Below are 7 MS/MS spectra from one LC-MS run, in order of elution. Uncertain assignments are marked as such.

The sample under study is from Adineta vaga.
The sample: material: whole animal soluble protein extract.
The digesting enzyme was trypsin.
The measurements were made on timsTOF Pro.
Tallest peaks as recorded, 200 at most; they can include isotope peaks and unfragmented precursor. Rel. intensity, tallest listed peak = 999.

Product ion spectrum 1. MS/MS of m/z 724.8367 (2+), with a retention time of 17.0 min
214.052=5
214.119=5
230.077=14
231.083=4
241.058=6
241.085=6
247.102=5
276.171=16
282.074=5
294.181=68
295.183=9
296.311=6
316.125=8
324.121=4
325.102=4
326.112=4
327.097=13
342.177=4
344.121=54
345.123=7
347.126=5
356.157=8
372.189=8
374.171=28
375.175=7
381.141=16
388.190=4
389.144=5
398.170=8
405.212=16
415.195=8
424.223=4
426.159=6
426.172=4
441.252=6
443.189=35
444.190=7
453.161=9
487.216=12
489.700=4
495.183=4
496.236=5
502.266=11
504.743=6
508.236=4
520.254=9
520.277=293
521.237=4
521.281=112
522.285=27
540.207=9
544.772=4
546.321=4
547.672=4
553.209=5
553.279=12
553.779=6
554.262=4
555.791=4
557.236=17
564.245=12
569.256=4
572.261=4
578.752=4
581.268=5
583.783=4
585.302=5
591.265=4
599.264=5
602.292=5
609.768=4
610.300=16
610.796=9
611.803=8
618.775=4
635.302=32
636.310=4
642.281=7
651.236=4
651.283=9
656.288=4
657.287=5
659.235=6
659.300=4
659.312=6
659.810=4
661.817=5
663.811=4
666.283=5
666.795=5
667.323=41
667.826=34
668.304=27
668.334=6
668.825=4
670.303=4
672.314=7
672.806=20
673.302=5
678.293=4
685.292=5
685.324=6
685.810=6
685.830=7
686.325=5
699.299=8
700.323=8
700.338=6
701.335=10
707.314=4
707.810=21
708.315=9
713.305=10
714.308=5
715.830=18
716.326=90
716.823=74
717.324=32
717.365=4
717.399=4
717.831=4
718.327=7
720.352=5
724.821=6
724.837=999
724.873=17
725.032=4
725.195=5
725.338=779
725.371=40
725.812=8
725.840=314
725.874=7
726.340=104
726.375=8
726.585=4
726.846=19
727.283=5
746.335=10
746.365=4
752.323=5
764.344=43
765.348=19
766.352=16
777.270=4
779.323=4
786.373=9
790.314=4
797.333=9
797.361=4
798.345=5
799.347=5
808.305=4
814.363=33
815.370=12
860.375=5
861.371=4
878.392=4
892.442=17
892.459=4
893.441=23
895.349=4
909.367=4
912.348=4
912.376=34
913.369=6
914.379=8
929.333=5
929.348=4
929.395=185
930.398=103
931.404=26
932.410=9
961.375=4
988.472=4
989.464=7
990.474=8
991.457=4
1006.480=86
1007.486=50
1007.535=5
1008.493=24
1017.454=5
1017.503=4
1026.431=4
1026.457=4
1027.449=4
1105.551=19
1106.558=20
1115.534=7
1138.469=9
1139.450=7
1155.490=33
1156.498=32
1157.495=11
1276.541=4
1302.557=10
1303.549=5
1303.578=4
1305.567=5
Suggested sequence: none found

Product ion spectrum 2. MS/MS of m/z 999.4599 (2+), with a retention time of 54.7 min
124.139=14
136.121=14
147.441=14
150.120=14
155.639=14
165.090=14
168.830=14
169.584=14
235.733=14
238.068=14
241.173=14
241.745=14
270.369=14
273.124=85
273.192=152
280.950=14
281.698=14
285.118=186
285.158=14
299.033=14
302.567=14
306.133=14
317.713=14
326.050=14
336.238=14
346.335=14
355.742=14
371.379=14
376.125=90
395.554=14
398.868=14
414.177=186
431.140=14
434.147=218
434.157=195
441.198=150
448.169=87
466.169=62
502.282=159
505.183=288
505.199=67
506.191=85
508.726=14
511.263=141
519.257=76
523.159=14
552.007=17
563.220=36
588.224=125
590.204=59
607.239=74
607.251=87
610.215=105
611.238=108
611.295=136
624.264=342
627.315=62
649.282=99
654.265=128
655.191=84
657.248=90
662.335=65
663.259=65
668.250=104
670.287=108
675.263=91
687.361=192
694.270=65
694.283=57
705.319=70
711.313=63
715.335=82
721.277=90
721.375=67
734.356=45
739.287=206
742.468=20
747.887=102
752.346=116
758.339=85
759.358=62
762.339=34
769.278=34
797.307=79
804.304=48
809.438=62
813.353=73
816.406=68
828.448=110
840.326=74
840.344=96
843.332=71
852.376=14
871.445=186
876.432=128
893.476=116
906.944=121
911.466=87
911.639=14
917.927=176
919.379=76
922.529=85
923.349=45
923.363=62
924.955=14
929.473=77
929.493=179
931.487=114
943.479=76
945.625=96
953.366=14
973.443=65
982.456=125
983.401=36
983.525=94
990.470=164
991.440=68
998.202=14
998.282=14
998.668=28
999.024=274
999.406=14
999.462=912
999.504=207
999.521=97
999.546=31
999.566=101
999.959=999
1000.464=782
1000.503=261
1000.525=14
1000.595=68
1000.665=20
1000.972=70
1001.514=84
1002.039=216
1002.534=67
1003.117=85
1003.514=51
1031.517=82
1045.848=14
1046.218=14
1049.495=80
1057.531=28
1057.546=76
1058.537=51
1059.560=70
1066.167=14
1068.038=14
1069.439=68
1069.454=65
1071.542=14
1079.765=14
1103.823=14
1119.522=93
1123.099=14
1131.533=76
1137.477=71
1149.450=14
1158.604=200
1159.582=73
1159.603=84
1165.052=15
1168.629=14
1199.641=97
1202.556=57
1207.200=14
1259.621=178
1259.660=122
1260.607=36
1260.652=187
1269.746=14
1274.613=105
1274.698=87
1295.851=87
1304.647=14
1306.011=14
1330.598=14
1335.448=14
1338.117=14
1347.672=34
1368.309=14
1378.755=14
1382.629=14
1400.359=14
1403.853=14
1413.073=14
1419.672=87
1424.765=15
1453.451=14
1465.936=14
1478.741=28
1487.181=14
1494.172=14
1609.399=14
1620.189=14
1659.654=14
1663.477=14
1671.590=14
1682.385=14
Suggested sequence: SC(cam)WAFSTTGALEGQHFAK - 99%
Fragment ions: 999.462 (prec++), 505.183 (b4), 434.147 (b3), 739.287 (b6), 1158.604 (y11), 687.361 (y6), 929.493 (y8), 1259.621 (y12), 990.470 (prec-H2O++), 502.282 (y4), 721.277 (b6-H2O), 911.466 (y8-H2O), 1159.603 (y11 isotope), 1057.546 (y10), 840.326 (b7), 816.406 (y7), 1069.439 (b10), 923.363 (b8-H2O)

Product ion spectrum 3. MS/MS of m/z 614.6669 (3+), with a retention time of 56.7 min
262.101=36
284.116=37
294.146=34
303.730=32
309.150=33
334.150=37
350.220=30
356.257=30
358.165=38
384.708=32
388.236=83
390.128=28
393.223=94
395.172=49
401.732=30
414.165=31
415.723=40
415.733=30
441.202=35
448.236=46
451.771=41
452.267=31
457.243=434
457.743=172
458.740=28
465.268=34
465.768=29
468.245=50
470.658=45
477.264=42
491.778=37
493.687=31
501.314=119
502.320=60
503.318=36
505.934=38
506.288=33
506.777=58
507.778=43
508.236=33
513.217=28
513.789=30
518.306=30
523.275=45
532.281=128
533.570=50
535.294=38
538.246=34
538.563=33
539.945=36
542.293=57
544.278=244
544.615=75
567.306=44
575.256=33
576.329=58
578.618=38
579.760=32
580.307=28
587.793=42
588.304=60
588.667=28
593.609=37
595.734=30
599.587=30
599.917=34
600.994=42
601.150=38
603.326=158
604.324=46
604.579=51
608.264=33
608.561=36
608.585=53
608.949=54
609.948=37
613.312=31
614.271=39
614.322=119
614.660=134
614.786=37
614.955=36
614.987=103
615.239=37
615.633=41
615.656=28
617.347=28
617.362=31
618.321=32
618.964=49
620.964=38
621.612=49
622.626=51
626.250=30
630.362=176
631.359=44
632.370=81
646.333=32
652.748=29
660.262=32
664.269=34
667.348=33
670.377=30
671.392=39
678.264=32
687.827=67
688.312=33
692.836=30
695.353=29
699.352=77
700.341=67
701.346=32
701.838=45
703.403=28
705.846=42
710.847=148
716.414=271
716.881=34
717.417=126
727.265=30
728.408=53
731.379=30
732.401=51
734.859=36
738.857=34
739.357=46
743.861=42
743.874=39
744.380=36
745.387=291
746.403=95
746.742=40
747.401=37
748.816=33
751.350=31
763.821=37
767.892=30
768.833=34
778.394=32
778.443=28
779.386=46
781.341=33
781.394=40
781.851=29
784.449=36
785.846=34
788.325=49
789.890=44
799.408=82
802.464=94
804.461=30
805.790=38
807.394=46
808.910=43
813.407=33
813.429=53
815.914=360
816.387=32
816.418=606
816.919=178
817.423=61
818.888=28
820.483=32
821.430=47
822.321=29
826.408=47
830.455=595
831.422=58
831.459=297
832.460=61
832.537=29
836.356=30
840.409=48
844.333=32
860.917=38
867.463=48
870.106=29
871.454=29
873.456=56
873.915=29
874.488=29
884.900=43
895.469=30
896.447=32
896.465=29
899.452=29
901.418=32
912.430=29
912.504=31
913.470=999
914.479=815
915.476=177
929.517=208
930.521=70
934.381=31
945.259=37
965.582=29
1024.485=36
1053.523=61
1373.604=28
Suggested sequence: VD(-h2o)HVVALNVPADEIVNR - 85%
Fragment ions: 913.470 (y8), 914.479 (y8 isotope), 816.418 (y7), 830.455 (b8), 457.243 (y8++), 831.459 (b8 isotope), 745.387 (y6), 716.414 (b7), 929.517 (b9), 915.476 (y8 2nd isotope), 630.362 (y5), 457.743 (y8++ isotope), 603.326 (b6), 532.281 (b5), 717.417 (b7 isotope), 501.314 (y4), 746.403 (y14-NH3++), 802.464 (a8), 388.236 (y3), 799.408 (y7-NH3), 930.521 (b9 isotope), 832.460 (b8 2nd isotope), 817.423 (y7 isotope), 502.320 (y4 isotope), 506.777 (y9++), 813.429 (b8-NH3), 604.324 (b6 isotope), 448.236 (y8-H2O++), 631.359 (y5 isotope), 415.723 (b8++), 358.165 (internal DEI), 334.150 (b3), 465.268 (b9++), 896.447 (y8-NH3), 912.504 (b9-NH3), 513.789 (b10++), 895.469 (y8-H2O), 465.768 (b9++ isotope), 896.465 (y8-H2O isotope)

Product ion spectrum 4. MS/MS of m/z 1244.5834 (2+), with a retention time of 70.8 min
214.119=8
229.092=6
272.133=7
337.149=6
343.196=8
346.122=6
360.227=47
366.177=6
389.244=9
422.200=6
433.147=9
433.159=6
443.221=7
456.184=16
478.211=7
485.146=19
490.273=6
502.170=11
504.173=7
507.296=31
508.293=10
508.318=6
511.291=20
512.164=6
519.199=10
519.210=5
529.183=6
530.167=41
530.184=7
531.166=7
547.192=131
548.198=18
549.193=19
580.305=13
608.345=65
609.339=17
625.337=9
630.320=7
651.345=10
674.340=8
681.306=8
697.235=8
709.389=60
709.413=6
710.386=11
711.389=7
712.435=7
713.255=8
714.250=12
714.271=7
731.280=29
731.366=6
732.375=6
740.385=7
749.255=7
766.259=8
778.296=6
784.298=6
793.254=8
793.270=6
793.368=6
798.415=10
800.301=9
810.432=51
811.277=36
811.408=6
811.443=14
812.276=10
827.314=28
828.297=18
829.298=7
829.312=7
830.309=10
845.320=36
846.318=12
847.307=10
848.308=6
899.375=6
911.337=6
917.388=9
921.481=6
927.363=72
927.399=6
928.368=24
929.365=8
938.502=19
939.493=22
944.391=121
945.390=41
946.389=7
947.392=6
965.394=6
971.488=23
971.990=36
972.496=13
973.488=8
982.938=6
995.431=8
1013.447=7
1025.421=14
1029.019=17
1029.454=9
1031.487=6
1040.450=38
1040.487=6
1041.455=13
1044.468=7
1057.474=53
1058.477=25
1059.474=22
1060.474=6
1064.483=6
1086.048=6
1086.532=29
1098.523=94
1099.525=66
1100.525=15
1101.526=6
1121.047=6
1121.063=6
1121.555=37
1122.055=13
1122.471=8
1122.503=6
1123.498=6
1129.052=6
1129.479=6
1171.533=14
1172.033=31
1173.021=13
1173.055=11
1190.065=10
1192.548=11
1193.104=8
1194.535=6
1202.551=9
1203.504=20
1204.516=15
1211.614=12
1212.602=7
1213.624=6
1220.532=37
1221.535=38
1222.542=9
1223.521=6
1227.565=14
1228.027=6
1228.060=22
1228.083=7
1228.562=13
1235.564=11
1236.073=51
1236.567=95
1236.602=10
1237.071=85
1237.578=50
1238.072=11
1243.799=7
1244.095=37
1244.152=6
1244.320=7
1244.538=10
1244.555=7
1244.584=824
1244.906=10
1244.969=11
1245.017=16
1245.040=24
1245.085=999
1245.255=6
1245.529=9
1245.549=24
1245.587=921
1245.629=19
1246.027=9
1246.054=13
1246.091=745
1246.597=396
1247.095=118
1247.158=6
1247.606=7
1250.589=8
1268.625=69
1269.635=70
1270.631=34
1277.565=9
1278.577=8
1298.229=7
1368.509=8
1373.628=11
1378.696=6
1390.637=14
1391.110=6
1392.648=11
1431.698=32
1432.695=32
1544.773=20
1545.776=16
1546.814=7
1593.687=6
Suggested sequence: SC(cam)ANNPSNVLYGVC(cam)QTTTFNIK - 90%
Fragment ions: 1244.584 (prec++), 547.192 (b5), 944.391 (b9), 1236.567 (prec-NH3++ isotope), 1237.071 (prec-NH3++ 2nd isotope), 927.363 (b9-NH3), 1269.635 (y11 isotope), 1268.625 (y11), 1057.474 (b10), 1236.073 (prec-NH3++), 1237.578 (prec-NH3++ 3rd isotope), 945.390 (b9 isotope), 530.167 (b5-NH3), 1221.535 (b11 isotope), 1040.450 (b10-NH3), 1220.532 (b11), 971.990 (y17++ isotope), 845.320 (b8), 1270.631 (y11 2nd isotope), 1432.695 (y12 isotope), 1431.698 (y12), 731.280 (b7), 827.314 (b8-H2O), 1058.477 (b10 isotope), 928.368 (b9-NH3 isotope), 971.488 (y17++), 1059.474 (b10 2nd isotope), 1203.504 (b11-NH3), 511.291 (internal PSNVL), 1544.773 (y13), 548.198 (b5 isotope), 828.297 (b8-NH3), 1545.776 (y13 isotope), 1204.516 (b11-NH3 isotope), 1041.455 (b10-NH3 isotope), 972.496 (y17++ 2nd isotope), 714.250 (b7-NH3), 846.318 (b8 isotope), 1211.614 (y10), 1235.564 (prec-H2O++), 1192.548 (y21-NH3++), 519.199 (a5), 433.147 (b4), 1277.565 (b12), 1222.542 (b11 2nd isotope), 1278.577 (b12 isotope), 713.255 (b7-H2O), 929.365 (b9-NH3 2nd isotope), 531.166 (b5-NH3 isotope), 946.389 (b9 2nd isotope), 829.298 (b8-NH3 isotope), 529.183 (b5-H2O), 1060.474 (b10 3rd isotope), 1121.047 (y20++), 947.392 (b9 3rd isotope)

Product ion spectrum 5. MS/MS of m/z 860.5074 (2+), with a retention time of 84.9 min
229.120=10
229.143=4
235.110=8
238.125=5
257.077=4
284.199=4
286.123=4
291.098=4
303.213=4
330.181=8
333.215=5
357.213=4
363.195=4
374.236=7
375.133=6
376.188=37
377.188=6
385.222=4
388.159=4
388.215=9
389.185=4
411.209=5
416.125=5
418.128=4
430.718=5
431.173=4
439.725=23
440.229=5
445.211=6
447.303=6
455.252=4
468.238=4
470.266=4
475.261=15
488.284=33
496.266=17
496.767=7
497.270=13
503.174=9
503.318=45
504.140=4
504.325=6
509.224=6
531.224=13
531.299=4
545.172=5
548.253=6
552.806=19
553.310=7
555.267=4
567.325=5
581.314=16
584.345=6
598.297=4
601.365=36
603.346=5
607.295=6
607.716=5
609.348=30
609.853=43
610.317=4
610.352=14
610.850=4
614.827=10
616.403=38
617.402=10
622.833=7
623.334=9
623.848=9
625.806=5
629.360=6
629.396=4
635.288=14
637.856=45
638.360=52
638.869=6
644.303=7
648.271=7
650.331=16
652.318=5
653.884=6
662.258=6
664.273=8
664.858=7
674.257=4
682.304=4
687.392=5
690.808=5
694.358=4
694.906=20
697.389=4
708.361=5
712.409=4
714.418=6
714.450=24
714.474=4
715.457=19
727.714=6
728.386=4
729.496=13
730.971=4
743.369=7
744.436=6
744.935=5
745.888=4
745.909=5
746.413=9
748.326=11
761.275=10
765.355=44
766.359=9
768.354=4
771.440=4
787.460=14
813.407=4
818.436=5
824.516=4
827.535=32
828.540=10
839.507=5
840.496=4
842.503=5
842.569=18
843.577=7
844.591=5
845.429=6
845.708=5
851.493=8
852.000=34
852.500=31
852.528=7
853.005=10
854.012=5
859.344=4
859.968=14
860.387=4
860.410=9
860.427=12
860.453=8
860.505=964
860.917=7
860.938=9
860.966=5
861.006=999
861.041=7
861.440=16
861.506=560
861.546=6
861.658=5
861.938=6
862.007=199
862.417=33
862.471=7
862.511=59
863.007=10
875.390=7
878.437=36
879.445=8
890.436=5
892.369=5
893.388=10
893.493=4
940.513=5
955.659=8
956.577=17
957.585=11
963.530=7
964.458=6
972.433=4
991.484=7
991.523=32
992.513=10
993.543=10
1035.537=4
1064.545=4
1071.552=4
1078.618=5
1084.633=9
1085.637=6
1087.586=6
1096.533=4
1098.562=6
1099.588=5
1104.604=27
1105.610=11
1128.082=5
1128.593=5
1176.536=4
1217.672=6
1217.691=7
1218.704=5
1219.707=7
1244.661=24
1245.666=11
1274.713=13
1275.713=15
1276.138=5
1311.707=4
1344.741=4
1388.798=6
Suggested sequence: unknown

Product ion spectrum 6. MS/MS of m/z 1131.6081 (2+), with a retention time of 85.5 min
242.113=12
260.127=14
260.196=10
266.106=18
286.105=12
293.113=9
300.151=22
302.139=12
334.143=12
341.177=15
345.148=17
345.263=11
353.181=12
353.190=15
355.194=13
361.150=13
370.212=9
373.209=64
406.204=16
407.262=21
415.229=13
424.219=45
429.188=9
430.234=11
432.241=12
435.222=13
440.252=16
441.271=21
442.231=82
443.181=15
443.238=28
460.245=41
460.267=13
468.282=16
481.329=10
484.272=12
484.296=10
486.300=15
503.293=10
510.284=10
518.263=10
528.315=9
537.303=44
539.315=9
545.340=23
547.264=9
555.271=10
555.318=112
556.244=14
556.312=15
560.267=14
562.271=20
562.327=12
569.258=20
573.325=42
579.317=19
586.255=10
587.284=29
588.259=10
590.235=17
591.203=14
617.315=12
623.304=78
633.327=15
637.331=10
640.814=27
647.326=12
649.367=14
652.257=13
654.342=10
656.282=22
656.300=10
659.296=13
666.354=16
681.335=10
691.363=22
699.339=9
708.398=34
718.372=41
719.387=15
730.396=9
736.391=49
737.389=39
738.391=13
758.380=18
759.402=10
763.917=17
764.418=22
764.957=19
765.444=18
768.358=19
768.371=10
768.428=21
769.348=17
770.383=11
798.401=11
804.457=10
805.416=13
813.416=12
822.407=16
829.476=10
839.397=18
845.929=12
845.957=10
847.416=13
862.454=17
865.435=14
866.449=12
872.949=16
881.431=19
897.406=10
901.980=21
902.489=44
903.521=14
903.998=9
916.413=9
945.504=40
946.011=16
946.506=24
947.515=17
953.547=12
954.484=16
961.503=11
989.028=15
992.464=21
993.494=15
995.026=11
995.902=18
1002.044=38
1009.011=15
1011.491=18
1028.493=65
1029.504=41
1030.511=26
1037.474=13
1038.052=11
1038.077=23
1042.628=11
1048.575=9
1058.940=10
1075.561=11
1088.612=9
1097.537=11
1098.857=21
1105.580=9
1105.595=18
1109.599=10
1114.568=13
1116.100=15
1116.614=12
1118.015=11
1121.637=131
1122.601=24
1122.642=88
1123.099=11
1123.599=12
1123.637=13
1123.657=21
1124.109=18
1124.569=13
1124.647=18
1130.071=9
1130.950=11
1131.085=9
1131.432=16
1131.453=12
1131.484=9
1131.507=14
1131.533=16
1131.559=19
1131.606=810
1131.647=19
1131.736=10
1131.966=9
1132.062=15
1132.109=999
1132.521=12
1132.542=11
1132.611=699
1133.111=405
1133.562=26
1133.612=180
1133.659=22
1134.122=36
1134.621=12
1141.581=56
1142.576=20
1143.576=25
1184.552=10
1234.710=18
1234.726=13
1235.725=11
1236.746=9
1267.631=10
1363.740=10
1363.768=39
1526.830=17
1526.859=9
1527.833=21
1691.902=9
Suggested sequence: STAISLYYELPAK(cam)DFVFIK - 75%
Fragment ions: 1131.606 (prec++), 1121.637 (y9), 555.318 (b6-H2O), 1122.642 (y9 isotope), 442.231 (b5-H2O), 1028.493 (b9), 373.209 (b4), 1141.581 (b10), 736.391 (b7), 902.489 (y14++ isotope), 573.325 (b6), 460.245 (b5), 718.372 (b7-H2O), 1029.504 (b9 isotope), 945.504 (y15++), 737.389 (b7 isotope), 1363.768 (y11), 1002.044 (y16++), 708.398 (a7), 443.238 (b5-H2O isotope), 1030.511 (b9 2nd isotope), 1143.576 (b10 2nd isotope), 946.506 (y15++ 2nd isotope), 1122.601 (prec-H2O++), 764.418 (y12++ isotope), 1527.833 (y12 isotope), 901.980 (y14++), 407.262 (y3), 768.428 (y6), 569.258 (internal LYYE), 1142.576 (b10 isotope), 881.431 (b8-H2O), 1124.109 (prec-H2O++ 3rd isotope), 763.917 (y12++), 1526.830 (y12), 946.011 (y15++ isotope), 993.494 (b17-NH3++), 260.127 (b3), 1123.637 (y9 2nd isotope), 355.194 (b4-H2O), 1234.726 (y10), 805.416 (b14++), 738.391 (b7 2nd isotope), 953.547 (y7), 1123.599 (prec-H2O++ 2nd isotope), 242.113 (b3-H2O), 1123.099 (prec-H2O++ isotope), 1235.725 (y10 isotope), 260.196 (y2), 293.113 (internal YE)

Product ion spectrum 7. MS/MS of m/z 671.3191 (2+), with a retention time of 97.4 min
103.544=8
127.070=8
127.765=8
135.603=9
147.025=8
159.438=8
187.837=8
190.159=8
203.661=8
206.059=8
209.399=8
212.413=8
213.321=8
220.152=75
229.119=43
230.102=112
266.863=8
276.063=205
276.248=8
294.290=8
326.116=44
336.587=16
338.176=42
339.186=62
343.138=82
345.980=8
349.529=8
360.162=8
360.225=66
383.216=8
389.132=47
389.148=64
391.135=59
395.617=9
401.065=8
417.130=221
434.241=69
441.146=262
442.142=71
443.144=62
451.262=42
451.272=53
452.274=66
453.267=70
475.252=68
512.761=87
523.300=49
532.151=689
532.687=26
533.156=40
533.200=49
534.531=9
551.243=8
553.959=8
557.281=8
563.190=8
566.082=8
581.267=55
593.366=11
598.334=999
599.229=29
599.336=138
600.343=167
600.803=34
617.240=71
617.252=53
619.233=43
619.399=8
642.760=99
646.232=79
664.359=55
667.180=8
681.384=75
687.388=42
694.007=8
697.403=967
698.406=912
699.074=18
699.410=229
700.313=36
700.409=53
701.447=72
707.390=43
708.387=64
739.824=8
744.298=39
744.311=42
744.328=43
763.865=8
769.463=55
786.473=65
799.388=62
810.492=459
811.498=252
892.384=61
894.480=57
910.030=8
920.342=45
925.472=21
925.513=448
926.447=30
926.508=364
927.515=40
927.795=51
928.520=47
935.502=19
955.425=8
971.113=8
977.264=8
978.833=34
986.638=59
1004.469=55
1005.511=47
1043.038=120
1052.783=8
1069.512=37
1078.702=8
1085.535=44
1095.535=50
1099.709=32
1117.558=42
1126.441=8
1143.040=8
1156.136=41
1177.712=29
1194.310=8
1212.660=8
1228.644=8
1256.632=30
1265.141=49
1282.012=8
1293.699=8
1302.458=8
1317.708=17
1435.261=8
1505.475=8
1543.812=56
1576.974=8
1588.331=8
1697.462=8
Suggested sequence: C(pyrocam)IC(cam)DIVFLYR - 75%
Fragment ions: 598.334 (y4), 697.403 (y5), 532.151 (b4), 810.492 (y6), 925.513 (y7), 811.498 (y6 isotope), 417.130 (b3), 276.063 (internal C(cam)D), 599.336 (y4 isotope), 434.241 (y3-NH3), 475.252 (internal DIVF), 360.225 (internal IVF), 389.148 (internal IC(cam)D), 1004.469 (b8), 389.132 (a3), 1085.535 (y8), 229.119 (internal DI), 451.262 (y3), 338.176 (y2), 744.311 (b6), 533.156 (b4 isotope)